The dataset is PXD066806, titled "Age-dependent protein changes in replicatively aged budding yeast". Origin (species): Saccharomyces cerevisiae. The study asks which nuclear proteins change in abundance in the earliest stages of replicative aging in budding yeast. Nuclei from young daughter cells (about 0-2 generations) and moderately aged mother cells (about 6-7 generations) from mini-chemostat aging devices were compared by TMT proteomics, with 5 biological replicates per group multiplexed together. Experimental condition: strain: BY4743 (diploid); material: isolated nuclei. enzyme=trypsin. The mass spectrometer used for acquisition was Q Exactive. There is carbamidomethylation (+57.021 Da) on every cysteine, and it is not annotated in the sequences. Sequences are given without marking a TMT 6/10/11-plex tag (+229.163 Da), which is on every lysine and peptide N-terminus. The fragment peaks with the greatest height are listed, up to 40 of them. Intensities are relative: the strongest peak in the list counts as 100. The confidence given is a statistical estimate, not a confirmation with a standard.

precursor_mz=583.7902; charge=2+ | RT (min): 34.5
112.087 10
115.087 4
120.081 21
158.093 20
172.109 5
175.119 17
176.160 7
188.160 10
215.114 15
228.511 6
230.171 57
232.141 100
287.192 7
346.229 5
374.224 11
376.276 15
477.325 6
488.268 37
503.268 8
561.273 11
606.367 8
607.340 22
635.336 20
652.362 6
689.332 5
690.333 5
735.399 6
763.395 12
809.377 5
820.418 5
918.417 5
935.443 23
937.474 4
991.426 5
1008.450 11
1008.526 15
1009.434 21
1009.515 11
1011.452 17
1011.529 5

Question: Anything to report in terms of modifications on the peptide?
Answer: Negative.

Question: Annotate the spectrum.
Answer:
175.12	y1
232.14	y2
287.19	b1
374.22	b2
488.27	b3
635.34	b4
763.40	b5
820.42	b6
935.44	b7
158.09	y1-NH3
215.11	y2-NH3
918.42	b7-NH3
346.23	a2
607.34	a4
735.40	a5
112.09	immonium R-NH3
120.08	immonium F
230.17	cleaved tag

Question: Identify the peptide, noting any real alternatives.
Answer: GSNFQGDGR 0.99

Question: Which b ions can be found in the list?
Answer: b1, b2, b3, b4, b5, b6 and b7.

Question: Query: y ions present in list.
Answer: y1 and y2.

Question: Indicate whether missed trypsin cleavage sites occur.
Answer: None were missed.